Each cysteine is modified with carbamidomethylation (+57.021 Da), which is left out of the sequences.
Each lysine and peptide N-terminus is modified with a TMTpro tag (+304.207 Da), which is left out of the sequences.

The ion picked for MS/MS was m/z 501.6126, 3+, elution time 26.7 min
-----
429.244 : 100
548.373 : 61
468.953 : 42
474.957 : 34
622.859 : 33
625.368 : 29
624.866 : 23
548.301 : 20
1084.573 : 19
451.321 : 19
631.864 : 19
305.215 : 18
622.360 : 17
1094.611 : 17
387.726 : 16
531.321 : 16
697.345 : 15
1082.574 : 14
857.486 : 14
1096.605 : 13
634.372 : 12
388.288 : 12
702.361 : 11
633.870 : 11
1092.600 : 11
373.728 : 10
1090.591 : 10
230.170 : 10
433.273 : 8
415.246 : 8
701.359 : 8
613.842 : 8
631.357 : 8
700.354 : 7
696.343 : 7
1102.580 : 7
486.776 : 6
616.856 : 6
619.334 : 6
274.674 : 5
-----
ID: SRPET[+79.9663]PK
Posterior probability: 99%
Calculated mass: 1501.8151 Da
Precursor mass error: +0.6 ppm
Cleavages seen: 4 of 6
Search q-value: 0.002
From protein: Nipped-B-like protein (NIPBL, Q6KC79)
Taxon: Homo sapiens
Observed mass: 1501.816 Da
Residues the ladder does not order: S1-R2, P3-E4
Assigned peaks: 451.321 y(1), 548.373 y(2), 274.674 b(2)++, 387.726 b(4)++, 531.321 b(2)-NH3, 857.486 b(5)-H3PO4, 429.244 b(5)-H3PO4++, 468.953 precursor-H3PO4+++, 305.215 tag ion

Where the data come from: Biological source: Homo sapiens. The sample: strain: HEC-50B; material: cells; time: 12 days culture; extract: phosphopeptides (Fe-NTA enrichment); mixed conditions: wild type and MAPK14 knockout, 2D monolayer and 3D spheroid; fraction: 3. Proteins were cut into peptides with trypsin. Spectra were recorded on Orbitrap Exploris 480 using HCD fragmentation.